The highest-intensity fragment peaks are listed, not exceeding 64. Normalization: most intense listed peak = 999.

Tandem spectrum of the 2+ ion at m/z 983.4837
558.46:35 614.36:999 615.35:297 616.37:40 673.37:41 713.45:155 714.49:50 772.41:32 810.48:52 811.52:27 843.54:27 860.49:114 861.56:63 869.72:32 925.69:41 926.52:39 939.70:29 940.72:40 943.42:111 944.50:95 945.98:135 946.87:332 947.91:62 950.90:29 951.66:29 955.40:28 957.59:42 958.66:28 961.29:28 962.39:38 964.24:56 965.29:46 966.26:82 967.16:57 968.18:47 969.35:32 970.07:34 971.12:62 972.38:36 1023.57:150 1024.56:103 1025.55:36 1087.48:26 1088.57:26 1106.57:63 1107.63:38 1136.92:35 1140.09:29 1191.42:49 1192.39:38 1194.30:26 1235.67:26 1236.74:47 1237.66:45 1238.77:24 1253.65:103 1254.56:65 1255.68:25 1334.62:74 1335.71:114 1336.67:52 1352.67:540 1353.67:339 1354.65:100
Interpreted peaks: y5 = 614.36, y5 iso1 = 615.35, y6 = 713.45, y6 iso1 = 714.49, y7-NH3 = 843.54, y7 = 860.49, y7 iso1 = 861.56, b9 = 943.42, y8 = 1023.57, y8 iso1 = 1024.56, b10-H2O = 1088.57, b10 = 1106.57, b10 iso1 = 1107.63, b11-H2O = 1235.67, y10 = 1236.74, y10 iso1 = 1237.66, b11 = 1253.65, b11 iso1 = 1254.56, b12-H2O = 1334.62, b12-NH3 = 1335.71, b12-NH3 iso1 = 1336.67, b12 = 1352.67, b12 iso1 = 1353.67
Proposed peptide: EVVDASENVYFVPINDR
Confidence: high, 90%
Modifications: none
Elemental formula: C87H132N22O30
Intensity explained: 63%
Bonds covered: 5 of 16
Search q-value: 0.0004
Observed mass: 1964.953 Da
Order taken from the database: E1-E7, N8-V9, P13-R17

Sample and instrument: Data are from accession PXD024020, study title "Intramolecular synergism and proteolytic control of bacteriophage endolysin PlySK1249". The study covers Streptococcus agalactiae FSL S3-026 and Streptococcus dysgalactiae subsp. equisimilis SK1249. The peptides result from digestion with trypsin. Fragments were measured at unit resolution, so match them within 0.5 m/z.